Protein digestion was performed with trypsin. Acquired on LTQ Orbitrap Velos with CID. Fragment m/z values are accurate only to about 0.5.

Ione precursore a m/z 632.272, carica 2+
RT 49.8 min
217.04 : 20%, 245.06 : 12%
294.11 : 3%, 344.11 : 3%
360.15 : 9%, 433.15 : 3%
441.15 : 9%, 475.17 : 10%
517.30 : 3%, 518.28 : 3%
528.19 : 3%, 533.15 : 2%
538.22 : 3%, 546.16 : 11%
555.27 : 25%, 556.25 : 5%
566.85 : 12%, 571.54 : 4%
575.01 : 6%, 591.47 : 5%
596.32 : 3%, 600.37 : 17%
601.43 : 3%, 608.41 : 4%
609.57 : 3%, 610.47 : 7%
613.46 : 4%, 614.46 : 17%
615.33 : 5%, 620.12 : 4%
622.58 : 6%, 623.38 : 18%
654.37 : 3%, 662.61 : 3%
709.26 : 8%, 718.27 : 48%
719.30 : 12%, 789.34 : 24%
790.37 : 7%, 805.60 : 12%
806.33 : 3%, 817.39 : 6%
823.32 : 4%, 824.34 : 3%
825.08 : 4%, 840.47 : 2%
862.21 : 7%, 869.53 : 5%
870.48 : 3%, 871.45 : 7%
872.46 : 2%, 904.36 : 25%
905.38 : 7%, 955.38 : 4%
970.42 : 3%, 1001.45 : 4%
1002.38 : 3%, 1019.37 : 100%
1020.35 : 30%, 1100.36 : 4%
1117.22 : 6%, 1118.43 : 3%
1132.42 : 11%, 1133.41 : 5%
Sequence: MLDDAYNFM[Oxidation]K (prob. 99%)
Mods: oxidation on M9
Elemental formula: C55H82N12O18S2
Theoretical neutral mass: 1262.5311 Da
Matched intensity: 71%
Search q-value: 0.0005
Precursor neutral mass: 1262.529 Da
What each peak is:
mz,ion
217.04,a2
245.06,b2
294.11,y2
360.15,b3
441.15,y3
475.17,b4
528.19,b5-H2O
538.22,y4-NH3
546.16,b5
555.27,y4
556.25,y4 M+1
566.85,y9++
623.38,parent-H2O++
709.26,b6
718.27,y5
719.30,y5 M+1
789.34,y6
790.37,y6 M+1
806.33,b7-NH3
823.32,b7
904.36,y7
905.38,y7 M+1
970.42,b8
1001.45,y8-H2O
1019.37,y8
1020.35,y8 M+1
1100.36,b9-NH3
1132.42,y9
1133.41,y9 M+1